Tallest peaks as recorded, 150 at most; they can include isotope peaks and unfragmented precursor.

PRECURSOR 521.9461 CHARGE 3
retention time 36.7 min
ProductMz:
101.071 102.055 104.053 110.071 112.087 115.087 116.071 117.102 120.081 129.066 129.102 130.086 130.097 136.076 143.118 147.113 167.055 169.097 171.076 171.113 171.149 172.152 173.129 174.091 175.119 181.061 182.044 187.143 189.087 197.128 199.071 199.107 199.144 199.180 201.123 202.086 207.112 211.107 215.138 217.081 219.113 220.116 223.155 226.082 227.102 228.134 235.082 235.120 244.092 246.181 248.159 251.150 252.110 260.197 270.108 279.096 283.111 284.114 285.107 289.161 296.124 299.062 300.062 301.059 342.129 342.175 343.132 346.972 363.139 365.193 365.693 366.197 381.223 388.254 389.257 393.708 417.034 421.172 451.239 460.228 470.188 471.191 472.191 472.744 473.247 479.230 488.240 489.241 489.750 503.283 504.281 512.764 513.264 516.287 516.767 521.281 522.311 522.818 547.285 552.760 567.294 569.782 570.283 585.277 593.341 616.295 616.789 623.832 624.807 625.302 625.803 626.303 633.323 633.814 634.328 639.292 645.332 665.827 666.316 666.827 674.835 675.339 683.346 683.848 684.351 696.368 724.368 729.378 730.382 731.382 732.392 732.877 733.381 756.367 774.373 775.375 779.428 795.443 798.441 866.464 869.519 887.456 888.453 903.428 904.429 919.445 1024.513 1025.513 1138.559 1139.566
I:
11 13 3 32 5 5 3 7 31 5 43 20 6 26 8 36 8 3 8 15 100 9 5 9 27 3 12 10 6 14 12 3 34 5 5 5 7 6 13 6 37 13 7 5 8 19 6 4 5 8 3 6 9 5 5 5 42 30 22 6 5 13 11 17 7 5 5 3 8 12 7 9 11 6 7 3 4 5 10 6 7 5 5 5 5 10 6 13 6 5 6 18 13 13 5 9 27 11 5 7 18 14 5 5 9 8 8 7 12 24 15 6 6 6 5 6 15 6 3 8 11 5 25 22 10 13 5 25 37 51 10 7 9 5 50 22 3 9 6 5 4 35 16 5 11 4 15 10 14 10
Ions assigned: immonium Q 101.071, immonium E 102.055, immonium H 110.071, immonium R-NH3 112.087, a2 171.149, a2 13C 172.152, y1 175.119, b2 199.144, y2 289.161, internal-VQN 342.175, internal-NHI 365.193, y8 2+ 512.764, y8 2+ 13C 513.264, y4 516.287, y9 2+ 569.782, y9 2+ 13C 570.283, y10-H2O 2+ 624.807, y10-NH3 2+ 625.302, y10-NH3 2+ 13C 625.803, y10-NH3 2+ 13C2 626.303, y10 2+ 633.814, y5 645.332, y11-NH3 2+ 674.835, y11-NH3 2+ 13C 675.339, y11 2+ 683.346, y11 2+ 13C 683.848, y11 2+ 13C2 684.351, y12-NH3 2+ 724.368, y12 2+ 732.877, y12 2+ 13C 733.381, y6-H2O 756.367, y6 774.373, y6 13C 775.375, y7 887.456, y7 13C 888.453, y8 1024.513, y8 13C 1025.513, y9 1138.559, y9 13C 1139.566
Best hit: VVVQNHIEENLNR 99%
Precursor error: -0.0 ppm | Bonds covered: 11 of 12 | From protein: GH10002p (Dmel\CG6013, Q9VE08) | Location: 121-133 | Organism: Drosophila melanogaster | Residues the ladder does not order: N10-L11

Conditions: The sample was taken from Drosophila melanogaster. Protease used: trypsin. Acquisition: HCD on Q Exactive.